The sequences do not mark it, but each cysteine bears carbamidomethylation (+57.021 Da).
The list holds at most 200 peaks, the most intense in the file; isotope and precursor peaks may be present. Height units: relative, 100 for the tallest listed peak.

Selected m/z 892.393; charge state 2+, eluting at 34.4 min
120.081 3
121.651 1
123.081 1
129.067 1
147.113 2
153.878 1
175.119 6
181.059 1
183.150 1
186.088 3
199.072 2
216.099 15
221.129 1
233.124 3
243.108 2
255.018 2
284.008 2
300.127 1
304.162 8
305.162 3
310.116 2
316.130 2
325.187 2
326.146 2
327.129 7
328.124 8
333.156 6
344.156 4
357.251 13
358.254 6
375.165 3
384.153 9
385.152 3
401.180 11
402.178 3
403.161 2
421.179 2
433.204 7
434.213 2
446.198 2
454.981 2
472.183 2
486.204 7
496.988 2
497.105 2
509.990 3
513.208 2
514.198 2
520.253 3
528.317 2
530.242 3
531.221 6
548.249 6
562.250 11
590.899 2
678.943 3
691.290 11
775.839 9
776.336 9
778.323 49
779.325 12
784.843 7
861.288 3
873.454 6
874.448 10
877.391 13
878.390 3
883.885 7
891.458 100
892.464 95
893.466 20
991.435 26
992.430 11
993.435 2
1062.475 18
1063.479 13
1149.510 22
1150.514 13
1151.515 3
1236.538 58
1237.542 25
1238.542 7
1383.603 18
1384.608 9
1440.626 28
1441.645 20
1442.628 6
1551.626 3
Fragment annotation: 175.119 y1; 304.162 y2; 433.204 y3; 562.250 y4; 691.290 y5; 778.323 y6; 877.391 y7; 991.435 y8; 1062.475 y9; 1149.510 y10; 1236.538 y11; 1383.603 y12; 1440.626 y13; 784.843 y14++; 216.099 b2; 344.156 b3; 401.180 b4; 548.249 b5; 775.839 y14-H2O++; 199.072 b2-NH3; 326.146 b3-H2O; 327.129 b3-NH3; 384.153 b4-NH3; 530.242 b5-H2O; 531.221 b5-NH3; 520.253 a5; 883.885 prec-NH3++; 186.088 int QG; 243.108 int NQ; 333.156 int QGF; 120.081 Imm-F; 776.336 y14-H2O++ iso1; 779.325 y6 iso1; 878.390 y7 iso1; 992.430 y8 iso1; 993.435 y8 iso2; 1063.479 y9 iso1; 1150.514 y10 iso1; 1151.515 y10 iso2; 1237.542 y11 iso1; 1238.542 y11 iso2; 1384.608 y12 iso1
Leading candidate: TNQGFSSANVSEEEER (almost certain, 99%)
Molecular formula: C71H110N22O32 | Calculated monoisotopic mass: 1782.7656 Da | Bond coverage: 14 of 15 | Taxon: Homo sapiens | Precursor neutral mass: 1782.771 Da | Stretches of unproven order: T1-N2

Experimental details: Organism of origin: Homo sapiens. Fragmentation technique: HCD.